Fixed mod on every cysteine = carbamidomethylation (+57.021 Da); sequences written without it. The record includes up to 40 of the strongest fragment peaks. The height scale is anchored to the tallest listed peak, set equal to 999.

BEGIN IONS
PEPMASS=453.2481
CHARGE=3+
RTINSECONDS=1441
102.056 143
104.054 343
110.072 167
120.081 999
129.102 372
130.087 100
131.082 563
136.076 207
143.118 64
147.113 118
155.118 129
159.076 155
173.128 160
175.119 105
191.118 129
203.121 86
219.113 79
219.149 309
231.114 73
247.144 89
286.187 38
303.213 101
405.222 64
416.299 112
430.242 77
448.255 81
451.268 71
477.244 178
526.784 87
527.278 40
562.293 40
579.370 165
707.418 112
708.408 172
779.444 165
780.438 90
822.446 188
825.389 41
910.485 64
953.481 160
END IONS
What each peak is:
  147.11 y1
  303.21 y2
  416.30 y3
  579.37 y4
  708.41 y5
  779.44 y6
  910.49 y7
  448.26 b4
  129.10 y1-18
  130.09 y1-17
  286.19 y2-17
  430.24 b4-18
  191.12 AF-28 internal
  219.11 AF internal
  102.06 immonium E
  104.05 immonium M
  120.08 immonium F
  136.08 immonium Y
Shortlist:
1) KAFTMAEYLRK	confident
Matched intensity: 54%
Cleavages seen: 7 of 10
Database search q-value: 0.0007
Order taken from the database: K1-T4

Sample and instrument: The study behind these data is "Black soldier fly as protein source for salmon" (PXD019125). Organism: Salmo salar. Conditions of this sample: material: skin mucus; time: 7 weeks of feeding. The proteins had been digested by trypsin. MS/MS on Q Exactive, fragmentation by HCD.